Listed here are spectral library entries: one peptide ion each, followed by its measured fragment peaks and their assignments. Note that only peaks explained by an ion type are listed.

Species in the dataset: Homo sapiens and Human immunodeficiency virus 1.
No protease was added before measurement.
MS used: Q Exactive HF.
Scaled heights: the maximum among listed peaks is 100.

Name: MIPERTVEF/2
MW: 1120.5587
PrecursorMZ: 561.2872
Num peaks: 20
84.0442 4 imm(E-H2O)
86.0963 42 imm(L/I)
102.0550 5 imm(E)
120.0807 52 imm(F)
166.0860 39 y1
173.1281 2 TV-CO internal
201.1231 8 TV internal
217.1364 73 a2
227.1022 2 PE internal
229.1177 2 VE internal
245.1313 12 b2
277.1177 10 y2-H2O
430.2186 6 y7-H2O²⁺
484.2503 1 PERT internal
583.3184 6 PERTV internal
651.3459 3 y5
712.3605 35 PERTVE internal
780.3859 2 y6
877.4390 100 y7
956.4827 1 b8
Confidence: 90%

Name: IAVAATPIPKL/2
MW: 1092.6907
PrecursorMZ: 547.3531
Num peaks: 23
84.0807 12 imm(K-NH3)
86.0963 100 imm(L/I)
132.1017 7 y1
157.1333 22 a2
185.1282 44 b2
242.1491 5 AVA internal
260.1961 3 y2
284.1962 11 b3
313.1865 4 AVAA internal
343.1972 3 VAAT internal
355.2335 3 b4
357.2488 41 y3
383.2277 2 ATPI internal
396.7526 2 y8-H2O²⁺
509.3094 2 b6-H2O
567.3853 8 y5
650.4230 2 y6-H2O
668.4319 3 y6
721.4586 3 y7-H2O
739.4688 7 y7
792.4949 2 y8-H2O
810.5046 21 y8
909.5730 12 y9
Confidence: 99%

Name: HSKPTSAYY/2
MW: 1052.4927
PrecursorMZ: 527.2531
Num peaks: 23
74.0600 3 imm(T)
84.0806 56 imm(K-NH3)
110.0713 49 imm(H)
136.0754 83 imm(Y)
182.0807 37 y1
225.0979 13 b2
276.1501 3 b5²⁺
345.1438 36 y2
353.1926 6 b3
520.2388 2 PTSAY internal
533.2832 15 b5-H2O
551.2921 4 b5
620.3140 3 b6-H2O
681.3650 13 a7
691.3505 29 b7-H2O
701.3107 2 y6
709.3607 32 b7
829.4064 2 y7
844.4287 100 a8
854.4119 29 b8-H2O
872.4237 28 b8
916.4360 5 y8
1053.4973 32 precursor
Confidence: 99%

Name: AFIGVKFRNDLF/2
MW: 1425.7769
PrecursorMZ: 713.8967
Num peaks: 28
120.0809 41 imm(F)
166.0863 8 y1
171.1126 2 IG internal
191.1177 17 a2
219.1128 27 b2
261.1597 7 y2-H2O
270.1809 2 IGV internal
279.1701 2 y2
332.1968 4 b3
389.2180 11 b4
460.2924 3 a5
470.2563 1 y7²⁺
488.2866 3 b5
517.3005 1 b9²⁺
519.7886 1 y8²⁺
664.3411 4 y5
811.4088 17 y6
919.5487 1 b8
939.5040 24 y7
1038.5735 7 y8
1078.5664 2 y9-NH3
1095.5930 48 y9
1148.6218 27 b10
1208.6774 34 y10
1233.7090 6 a11
1261.7059 6 b11
1355.7405 6 y11
1426.7812 100 precursor
Confidence: 99%

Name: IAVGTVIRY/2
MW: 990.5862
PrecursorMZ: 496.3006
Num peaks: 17
72.0809 33 imm(V)
86.0966 100 imm(L/I)
136.0758 4 imm(Y)
157.1336 12 a2
185.1283 23 b2
240.1339 2 VGT-H2O internal
258.1448 1 VGT internal
284.1964 1 b3
320.1714 2 y2-H2O
338.1819 2 y2
550.3348 4 y4
651.3810 4 y5
690.3923 4 y6-H2O
708.4030 18 y6
789.4608 6 y7-H2O
807.4711 13 y7
878.5089 4 y8
Confidence: 99%